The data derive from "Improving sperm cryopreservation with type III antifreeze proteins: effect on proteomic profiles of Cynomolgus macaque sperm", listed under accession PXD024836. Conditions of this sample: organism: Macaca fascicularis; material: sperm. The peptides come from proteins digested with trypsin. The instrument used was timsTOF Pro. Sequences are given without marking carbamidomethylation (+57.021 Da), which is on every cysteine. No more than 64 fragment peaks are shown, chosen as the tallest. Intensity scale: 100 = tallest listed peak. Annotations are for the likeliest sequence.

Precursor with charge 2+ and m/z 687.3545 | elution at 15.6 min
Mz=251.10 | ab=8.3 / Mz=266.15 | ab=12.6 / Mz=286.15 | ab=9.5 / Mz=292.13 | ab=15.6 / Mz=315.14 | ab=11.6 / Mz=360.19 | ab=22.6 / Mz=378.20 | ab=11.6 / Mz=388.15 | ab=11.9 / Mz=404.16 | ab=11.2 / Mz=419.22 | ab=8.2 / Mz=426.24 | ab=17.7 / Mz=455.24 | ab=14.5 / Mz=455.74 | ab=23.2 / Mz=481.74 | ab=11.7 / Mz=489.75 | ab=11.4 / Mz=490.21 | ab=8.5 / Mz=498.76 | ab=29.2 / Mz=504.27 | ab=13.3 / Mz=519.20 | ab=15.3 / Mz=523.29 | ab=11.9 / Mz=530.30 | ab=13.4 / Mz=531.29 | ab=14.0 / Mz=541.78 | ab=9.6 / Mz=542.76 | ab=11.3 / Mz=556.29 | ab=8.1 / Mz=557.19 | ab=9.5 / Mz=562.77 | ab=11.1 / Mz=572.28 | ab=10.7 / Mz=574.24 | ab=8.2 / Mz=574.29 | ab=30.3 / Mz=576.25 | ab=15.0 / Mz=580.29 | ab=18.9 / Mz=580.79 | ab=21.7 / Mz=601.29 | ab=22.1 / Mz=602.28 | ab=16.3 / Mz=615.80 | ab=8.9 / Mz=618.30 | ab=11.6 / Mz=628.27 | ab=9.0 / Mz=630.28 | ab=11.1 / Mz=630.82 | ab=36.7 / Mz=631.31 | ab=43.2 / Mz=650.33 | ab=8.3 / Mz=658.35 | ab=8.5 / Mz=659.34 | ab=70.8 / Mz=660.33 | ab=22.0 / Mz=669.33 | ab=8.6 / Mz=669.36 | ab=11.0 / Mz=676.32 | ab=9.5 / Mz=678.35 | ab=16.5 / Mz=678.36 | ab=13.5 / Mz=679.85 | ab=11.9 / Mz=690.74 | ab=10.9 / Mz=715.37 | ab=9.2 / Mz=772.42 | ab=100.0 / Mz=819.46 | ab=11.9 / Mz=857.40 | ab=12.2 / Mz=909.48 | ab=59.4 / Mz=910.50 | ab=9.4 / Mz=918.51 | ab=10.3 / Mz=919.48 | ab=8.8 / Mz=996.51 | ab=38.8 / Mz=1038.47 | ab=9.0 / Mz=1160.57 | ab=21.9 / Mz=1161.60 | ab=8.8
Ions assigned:
  530.30 y4
  659.34 y5 +E
  772.42 y6 +L
  909.48 y7 +H
  455.24 y7^2
  996.51 y8 +S
  498.76 y8^2
  580.29 y9^2 +Y
  630.82 y10^2 +T
  378.20 b3 +LTY
  602.28 b5 +SH
  715.37 b6 +L
  286.15 y2-NH3
  489.75 y8-H2O^2
  360.19 b3-H2O
  678.36 p-H2O^2
  251.10 YS internal
  580.79 y9^2 M+1
  631.31 y10^2 M+1
Call: LTYSHLENIQR
P(correct): 99%
Monoisotopic mass: 1372.7099 Da; Backbone bonds with an ion: 7 of 10; Observed mass: 1372.694 Da; Order not fixed by the main ion series: N8-R11